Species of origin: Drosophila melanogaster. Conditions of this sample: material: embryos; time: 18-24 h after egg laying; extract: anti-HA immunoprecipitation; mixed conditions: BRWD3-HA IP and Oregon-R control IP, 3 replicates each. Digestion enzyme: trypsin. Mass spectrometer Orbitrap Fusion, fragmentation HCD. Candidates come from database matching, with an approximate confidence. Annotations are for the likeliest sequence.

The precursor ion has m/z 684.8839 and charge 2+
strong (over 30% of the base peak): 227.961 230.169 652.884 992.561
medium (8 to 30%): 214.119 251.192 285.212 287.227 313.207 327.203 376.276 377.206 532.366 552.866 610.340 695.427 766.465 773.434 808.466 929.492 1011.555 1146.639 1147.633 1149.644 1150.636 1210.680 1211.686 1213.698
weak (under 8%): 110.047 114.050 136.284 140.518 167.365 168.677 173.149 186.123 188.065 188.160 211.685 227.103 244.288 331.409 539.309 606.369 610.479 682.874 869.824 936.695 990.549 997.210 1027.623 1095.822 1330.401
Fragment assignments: y1 (376.276); y3 (532.366); y4 (695.427); y5 (766.465); y7 (992.561); b1 (377.206); b4-CH4SO (610.340); b7-CH4SO (929.492); prec-CH4SO++ (652.884); intact tag (230.169)
Best candidate: [TMT6plex]-M[Oxidation]PEAYGVK[TMT6plex] (very high, 99%)
Mass error: +0.6 ppm | Share of listed intensity explained: 43% | Bonds covered: 5 of 7 | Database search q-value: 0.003 | Protein match: rRNA-processing protein FCF1 homolog (Bka, Q9VL75) | Position in protein: 192-199 | Species: Drosophila melanogaster